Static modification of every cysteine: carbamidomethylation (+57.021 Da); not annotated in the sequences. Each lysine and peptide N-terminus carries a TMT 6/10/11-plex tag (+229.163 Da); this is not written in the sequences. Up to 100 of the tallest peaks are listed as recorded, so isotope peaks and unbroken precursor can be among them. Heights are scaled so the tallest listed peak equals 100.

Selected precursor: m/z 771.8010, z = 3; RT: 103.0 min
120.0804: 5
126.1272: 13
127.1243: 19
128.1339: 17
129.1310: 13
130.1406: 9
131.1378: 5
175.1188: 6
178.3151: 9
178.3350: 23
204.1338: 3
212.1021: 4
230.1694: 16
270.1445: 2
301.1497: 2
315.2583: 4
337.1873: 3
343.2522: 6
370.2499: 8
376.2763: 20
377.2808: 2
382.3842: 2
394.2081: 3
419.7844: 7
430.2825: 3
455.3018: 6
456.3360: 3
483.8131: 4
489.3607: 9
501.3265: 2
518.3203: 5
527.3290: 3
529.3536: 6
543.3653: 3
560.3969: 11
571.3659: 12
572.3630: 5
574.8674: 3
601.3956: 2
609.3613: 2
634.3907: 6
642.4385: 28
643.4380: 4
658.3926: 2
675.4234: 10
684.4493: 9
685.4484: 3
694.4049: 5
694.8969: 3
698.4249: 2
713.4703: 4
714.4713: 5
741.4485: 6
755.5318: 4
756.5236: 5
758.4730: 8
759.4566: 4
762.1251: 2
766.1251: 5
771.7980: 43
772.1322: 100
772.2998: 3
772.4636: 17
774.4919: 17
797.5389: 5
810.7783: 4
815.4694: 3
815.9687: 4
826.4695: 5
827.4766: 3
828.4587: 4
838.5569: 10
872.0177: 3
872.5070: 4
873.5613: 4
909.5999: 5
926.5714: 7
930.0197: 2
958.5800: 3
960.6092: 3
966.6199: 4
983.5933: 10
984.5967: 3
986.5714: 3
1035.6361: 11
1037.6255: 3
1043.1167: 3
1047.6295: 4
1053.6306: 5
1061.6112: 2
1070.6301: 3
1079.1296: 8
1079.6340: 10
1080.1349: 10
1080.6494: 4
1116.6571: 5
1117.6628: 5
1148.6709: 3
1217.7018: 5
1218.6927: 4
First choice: LLDLLEGLTGTSLPKER
Match confidence: 99%
Other contenders: -
Modifications: only the fixed ones
Chemical formula: C98[13C]8H183N23[15N]2O31
Monoisotopic mass: 2312.3721 Da
Bonds covered: 12 of 16
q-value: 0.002
Organism: Homo sapiens
Observed mass: 2312.381 Da
Residues whose order the peaks leave open: G10-T11, S12-L13, P14-E16
Peak annotations: 126.1272 reporter, 127.1243 reporter, 128.1339 reporter, 129.1310 reporter, 130.1406 reporter, 131.1378 reporter, 175.1188 y1, 230.1694 intact tag, 315.2583 a1, 343.2522 b1, 456.3360 b2, 543.3653 a3, 571.3659 b3, 609.3613 y9²⁺, 684.4493 b4, 685.4484 b4 13C, 694.4049 y11²⁺, 741.4485 y4-NH3, 758.4730 y4, 766.1251 p-NH3³⁺, 771.7980 p³⁺, 772.1322 p³⁺ 13C, 772.4636 p³⁺ 13C2, 797.5389 b5, 815.4694 y13²⁺, 815.9687 y13²⁺ 13C, 872.0177 y14²⁺, 926.5714 b6, 958.5800 y6, 983.5933 b7, 984.5967 b7 13C, 1061.6112 b16-NH3²⁺, 1116.6571 y8, 1117.6628 y8 13C, 1217.7018 y9

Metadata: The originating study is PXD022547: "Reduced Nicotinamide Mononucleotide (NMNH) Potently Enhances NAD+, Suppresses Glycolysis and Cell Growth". The sample comes from Homo sapiens. Sample details: material: cultured cells. Proteolysis: trypsin. Data were collected with HCD fragmentation on Orbitrap Fusion Lumos.